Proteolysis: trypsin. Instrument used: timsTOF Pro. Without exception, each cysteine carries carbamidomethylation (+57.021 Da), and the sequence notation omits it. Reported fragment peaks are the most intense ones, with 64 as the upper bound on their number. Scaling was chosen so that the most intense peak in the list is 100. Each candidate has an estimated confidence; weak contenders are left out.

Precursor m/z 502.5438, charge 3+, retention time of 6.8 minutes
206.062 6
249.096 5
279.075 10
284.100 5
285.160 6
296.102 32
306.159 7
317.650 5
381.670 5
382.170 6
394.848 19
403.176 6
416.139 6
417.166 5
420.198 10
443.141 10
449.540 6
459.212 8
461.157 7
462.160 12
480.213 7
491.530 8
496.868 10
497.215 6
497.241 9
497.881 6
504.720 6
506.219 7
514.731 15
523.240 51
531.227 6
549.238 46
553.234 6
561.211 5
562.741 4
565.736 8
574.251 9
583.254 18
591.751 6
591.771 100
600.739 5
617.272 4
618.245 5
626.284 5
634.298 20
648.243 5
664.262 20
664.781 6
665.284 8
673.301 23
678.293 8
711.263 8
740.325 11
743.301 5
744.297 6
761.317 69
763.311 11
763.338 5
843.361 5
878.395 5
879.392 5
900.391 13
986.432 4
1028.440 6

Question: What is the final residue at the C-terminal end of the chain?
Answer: That is arginine (R).

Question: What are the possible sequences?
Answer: CYHQRPDENMR (99%)

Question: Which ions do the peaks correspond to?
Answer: y2 at 306.16, y3 at 420.20, y4 at 549.24, y5 at 664.26, y6 at 761.32, y7 2+ at 459.21, y8 2+ at 523.24, y9 2+ at 591.77, y9 3+ at 394.85, y10 2+ at 673.30, b3 at 461.16, b9 2+ at 600.74, y3-NH3 at 403.18, y4-H2O at 531.23, y6-H2O at 743.30, y6-NH3 at 744.30, y7-NH3 at 900.39, y8-NH3 at 1028.44, y8-NH3 2+ at 514.73, y9-NH3 2+ at 583.25, y10-NH3 2+ at 664.78, b3-H2O at 443.14, a2 at 296.10, precursor-NH3 3+ at 496.87, int. QRPD at 497.24, y10-NH3 2+ M+1 at 665.28